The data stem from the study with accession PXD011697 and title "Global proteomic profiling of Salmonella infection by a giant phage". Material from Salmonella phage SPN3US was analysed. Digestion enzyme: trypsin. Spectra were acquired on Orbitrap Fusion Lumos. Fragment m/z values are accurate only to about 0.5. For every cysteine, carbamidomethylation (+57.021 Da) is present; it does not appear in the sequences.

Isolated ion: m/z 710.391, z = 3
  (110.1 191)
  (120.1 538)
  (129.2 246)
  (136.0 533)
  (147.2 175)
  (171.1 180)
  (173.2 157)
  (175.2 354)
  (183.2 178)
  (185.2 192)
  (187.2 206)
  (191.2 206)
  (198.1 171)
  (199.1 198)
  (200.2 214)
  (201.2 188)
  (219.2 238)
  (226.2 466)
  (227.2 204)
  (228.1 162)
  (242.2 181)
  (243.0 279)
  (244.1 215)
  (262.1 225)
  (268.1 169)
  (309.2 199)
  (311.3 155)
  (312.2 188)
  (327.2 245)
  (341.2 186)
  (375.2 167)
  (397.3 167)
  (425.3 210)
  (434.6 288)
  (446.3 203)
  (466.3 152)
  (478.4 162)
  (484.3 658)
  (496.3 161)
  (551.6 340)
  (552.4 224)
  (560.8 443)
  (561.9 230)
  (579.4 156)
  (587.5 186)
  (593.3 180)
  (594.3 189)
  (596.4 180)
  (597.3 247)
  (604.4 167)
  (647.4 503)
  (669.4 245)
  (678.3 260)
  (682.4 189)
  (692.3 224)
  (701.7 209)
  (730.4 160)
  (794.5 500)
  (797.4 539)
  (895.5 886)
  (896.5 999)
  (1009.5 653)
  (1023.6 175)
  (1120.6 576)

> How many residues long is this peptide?
The peptide is 18 residues long.

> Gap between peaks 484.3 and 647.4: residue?
The two peaks differ by 163.1; this matches tyrosine (Y), residue mass 163.1.

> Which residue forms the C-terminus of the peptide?
Arginine (R).

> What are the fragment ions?
175.2 → y(1)
484.3 → y(4)
647.4 → y(5)
794.5 → y(6)
895.5 → y(7)
1023.6 → y(8)
1120.6 → y(9)
560.8 → y(9)(2+)
219.2 → b(2)
669.4 → b(6)
797.4 → b(7)
896.5 → b(8)
1009.5 → b(9)
496.3 → b(9)-18(2+)
191.2 → a(2)
110.1 → imm. H
120.1 → imm. F
136.0 → imm. Y

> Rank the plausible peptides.
#1 AFLAEHQVIPQTFYPIVR, 0.99

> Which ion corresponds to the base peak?
The m/z 896.5 peak is b(8), meaning the first 8 residues (AFLAEHQV), charge 1+.